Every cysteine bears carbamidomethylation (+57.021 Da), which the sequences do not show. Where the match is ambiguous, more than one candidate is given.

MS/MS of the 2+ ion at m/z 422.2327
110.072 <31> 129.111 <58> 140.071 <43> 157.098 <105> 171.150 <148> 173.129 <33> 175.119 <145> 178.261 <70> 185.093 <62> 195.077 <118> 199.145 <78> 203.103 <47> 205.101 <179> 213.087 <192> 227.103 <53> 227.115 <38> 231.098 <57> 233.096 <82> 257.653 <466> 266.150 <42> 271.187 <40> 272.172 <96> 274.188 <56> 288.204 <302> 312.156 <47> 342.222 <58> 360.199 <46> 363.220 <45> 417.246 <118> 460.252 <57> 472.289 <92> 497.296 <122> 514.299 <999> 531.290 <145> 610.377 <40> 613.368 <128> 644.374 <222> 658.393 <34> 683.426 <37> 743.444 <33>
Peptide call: ETVPELR
Match probability: 99%
Modified residues: none | Theoretical neutral mass: 842.4498 Da | Mass error: +1.3 ppm | Bond coverage: 5 of 6 | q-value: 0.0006 | Measured neutral mass: 842.451 Da | Order not fixed by the main ion series: E1-T2
Matched peaks:
- y1, 175.119
- y2, 288.204
- y3, 417.246
- y4, 514.299
- y4^2, 257.653
- y5, 613.368
- b2, 231.098
- b2-H2O, 213.087
- b3-H2O, 312.156
- a2, 203.103
- int PE, 227.103

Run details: The sample originates from Rhizobium etli CFN 42. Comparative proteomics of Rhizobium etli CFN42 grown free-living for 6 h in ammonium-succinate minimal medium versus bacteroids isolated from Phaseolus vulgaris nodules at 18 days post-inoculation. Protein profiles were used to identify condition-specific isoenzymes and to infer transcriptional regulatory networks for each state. Experimental condition: strain: CFN42; material: free-living cells; setting: free-living culture; time: 6 h growth; medium: minimal medium with ammonium chloride and succinate. Digest: trypsin. The mass spectrometer used was LTQ, with HCD as the fragmentation method.